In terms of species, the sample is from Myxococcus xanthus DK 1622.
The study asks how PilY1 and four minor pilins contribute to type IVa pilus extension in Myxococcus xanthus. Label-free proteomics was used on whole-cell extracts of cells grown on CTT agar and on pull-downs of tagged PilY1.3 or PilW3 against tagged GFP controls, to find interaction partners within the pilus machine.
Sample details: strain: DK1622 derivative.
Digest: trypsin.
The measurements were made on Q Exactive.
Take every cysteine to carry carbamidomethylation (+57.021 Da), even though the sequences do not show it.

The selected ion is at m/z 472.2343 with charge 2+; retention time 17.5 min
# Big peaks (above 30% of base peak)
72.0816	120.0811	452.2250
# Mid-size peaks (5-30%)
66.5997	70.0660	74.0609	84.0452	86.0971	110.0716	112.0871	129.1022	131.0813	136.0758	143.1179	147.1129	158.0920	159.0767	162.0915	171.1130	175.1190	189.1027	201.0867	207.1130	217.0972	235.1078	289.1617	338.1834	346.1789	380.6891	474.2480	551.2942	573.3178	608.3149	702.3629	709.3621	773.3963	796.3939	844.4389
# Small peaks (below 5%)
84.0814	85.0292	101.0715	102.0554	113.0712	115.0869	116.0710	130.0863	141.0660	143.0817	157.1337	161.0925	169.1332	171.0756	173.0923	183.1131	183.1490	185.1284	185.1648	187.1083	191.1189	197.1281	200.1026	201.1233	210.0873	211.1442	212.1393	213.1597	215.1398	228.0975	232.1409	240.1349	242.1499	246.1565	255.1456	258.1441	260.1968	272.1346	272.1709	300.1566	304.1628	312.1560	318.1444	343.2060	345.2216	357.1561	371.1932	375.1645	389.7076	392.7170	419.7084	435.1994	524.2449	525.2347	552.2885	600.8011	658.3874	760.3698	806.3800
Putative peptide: FSTGVYGGR
Certainty: 99%
Also possible: none
Molecular formula: C42H62N12O13
Cleavages seen: 8 of 8
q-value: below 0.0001
Source protein: AsmA family protein (MXAN_0182, Q1DFV8)
Position in protein: 608-616
Species: Myxococcus xanthus
Measured neutral mass: 942.454 Da
Residues whose order the peaks leave open: none
Interpreted peaks: 72.0816: V immonium | 74.0609: T immonium | 112.0871: R-NH3 immonium | 120.0811: F immonium | 131.0813: int TG-CO | 136.0758: Y immonium | 141.0660: int TG-H2O | 158.0920: y1-NH3+ | 159.0767: int TG | 175.1190: y1+ | 207.1130: a2+ | 217.0972: b2-H2O+ | 232.1409: y2+ | 235.1078: b2+ | 240.1349: int TGV-H2O | 258.1441: int TGV | 272.1346: y3-NH3+ | 289.1617: y3+ | 318.1444: b3-H2O+ | 346.1789: y7-H2O++ | 375.1645: b4-H2O+ | 435.1994: y4-NH3+ | 452.2250: y4+ | 551.2942: y5+ | 608.3149: y6+ | 709.3621: y7+ | 796.3939: y8+